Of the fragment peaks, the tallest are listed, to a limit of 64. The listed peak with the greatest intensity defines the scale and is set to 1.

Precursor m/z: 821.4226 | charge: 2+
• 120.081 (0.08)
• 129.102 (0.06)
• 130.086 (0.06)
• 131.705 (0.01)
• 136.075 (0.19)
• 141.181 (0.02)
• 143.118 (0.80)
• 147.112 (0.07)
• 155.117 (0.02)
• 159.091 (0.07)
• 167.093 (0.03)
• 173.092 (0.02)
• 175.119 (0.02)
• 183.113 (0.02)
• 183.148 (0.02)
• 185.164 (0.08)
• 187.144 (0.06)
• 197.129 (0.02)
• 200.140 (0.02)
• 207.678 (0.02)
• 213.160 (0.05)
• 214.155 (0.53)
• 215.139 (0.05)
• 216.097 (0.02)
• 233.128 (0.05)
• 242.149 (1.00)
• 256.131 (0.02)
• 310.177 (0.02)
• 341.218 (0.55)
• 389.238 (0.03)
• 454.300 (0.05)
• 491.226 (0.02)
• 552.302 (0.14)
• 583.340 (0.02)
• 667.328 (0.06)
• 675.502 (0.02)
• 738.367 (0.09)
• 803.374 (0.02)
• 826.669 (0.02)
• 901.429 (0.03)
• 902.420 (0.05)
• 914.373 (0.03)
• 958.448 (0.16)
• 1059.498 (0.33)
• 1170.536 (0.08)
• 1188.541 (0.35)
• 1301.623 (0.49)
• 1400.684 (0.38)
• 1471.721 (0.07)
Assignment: (+57.02)-IAVLETGYADYLEK
Certainty: 0.85
Next best: none close
Modified residues: carbamidomethylation on the N-terminus | Molecular formula: C75H116N16O25 | Backbone bonds with an ion: 12 of 13 | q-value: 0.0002 | Order taken from the database: L12-E13
Identified fragments:
* 147.112 = y1
* 389.238 = y3
* 552.302 = y4
* 667.328 = y5
* 738.367 = y6
* 901.429 = y7
* 958.448 = y8
* 1059.498 = y9
* 1188.541 = y10
* 1301.623 = y11
* 1400.684 = y12
* 1471.721 = y13
* 242.149 = b2
* 341.218 = b3
* 454.300 = b4
* 583.340 = b5
* 129.102 = y1-18
* 130.086 = y1-17
* 1170.536 = y10-18
* 143.118 = a1
* 214.155 = a2
* 185.164 = internal-VL-28
* 213.160 = internal-VL
* 136.075 = Y immonium

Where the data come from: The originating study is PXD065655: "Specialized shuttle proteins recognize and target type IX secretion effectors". The biological material was derived from Flavobacterium johnsoniae. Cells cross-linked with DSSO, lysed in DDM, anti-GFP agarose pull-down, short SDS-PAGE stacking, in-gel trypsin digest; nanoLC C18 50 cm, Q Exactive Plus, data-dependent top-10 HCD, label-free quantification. Conditions of this sample: strain: CJ1827 (streptomycin-resistant derivative of ATCC 17061); material: cell lysate; medium: Casitone Yeast Extract (CYE); extract: anti-GFP co-immunoprecipitation after DSSO cross-linking. The sample was digested using trypsin. Mass spectrometer: Q Exactive Plus. Multiply charged fragments may be listed at their singly charged m/z, since the data were charge-deconvoluted.